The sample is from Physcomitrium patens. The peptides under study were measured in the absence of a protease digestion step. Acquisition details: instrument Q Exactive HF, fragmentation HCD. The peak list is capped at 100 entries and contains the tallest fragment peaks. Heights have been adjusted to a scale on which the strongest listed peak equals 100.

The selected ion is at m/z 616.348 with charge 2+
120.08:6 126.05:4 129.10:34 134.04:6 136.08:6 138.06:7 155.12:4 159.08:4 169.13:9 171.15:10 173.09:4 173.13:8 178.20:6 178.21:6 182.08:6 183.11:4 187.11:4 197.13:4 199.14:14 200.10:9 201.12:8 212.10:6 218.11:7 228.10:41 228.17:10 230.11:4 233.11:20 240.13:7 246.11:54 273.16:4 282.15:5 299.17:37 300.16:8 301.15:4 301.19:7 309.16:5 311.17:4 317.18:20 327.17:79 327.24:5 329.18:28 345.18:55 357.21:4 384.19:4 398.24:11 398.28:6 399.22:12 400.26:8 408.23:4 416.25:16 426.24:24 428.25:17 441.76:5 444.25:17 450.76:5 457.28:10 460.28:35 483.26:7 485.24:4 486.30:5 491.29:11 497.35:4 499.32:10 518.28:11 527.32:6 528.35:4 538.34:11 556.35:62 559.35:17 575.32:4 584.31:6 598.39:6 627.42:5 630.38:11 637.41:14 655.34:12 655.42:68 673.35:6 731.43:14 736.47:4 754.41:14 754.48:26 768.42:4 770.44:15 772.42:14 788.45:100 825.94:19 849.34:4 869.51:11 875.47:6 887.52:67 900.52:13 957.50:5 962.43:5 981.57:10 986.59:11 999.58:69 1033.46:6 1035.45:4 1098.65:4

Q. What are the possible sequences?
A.
1. SGTVVGTAVKVVD [firm]

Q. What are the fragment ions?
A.
- 788.45: y8
- 327.17: b4-H2O
- 999.58: b11
- 887.52: y9
- 345.18: b4
- 246.11: b3
- 228.10: b3-H2O
- 460.28: y4
- 329.18: internal VGTA
- 426.24: b5-H2O
- 233.11: y2
- 317.18: a4
- 559.35: y5
- 444.25: b5
- 416.25: a5
- 770.44: y8-H2O
- 754.41: b9-H2O
- 199.14: internal VV
- 772.42: b9
- 731.43: y7
- 900.52: b10
- 655.34: b8-H2O
- 869.51: y9-H2O
- 986.59: y10
- 630.38: y6
- 491.29: b11-H2O^2+
- 171.15: internal VV-CO
- 228.17: internal VK
- 981.57: b11-H2O
- 173.13: internal TV-CO
- 201.12: internal TV
- 400.26: internal TAVK
- 483.26: b6-H2O
- 218.11: a3
- 134.04: y1
- 212.10: internal GTA-H2O
- 673.35: b8
- 584.31: b7-H2O
- 398.28: internal AVKV
- 327.24: internal VKV
- 441.76: b10-H2O^2+
- 450.76: b10^2+
- 230.11: internal GTA
- 183.11: internal TV-H2O
- 357.21: y7-H2O^2+
- 1098.65: b12
- 173.09: internal TA
- 159.08: internal GT

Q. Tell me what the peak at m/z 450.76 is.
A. m/z 450.76 is b10^2+: the first 10 residues (SGTVVGTAVK), charge 2+.

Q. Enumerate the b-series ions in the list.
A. b3, b4, b5, b8, b9, b10, b11 and b12.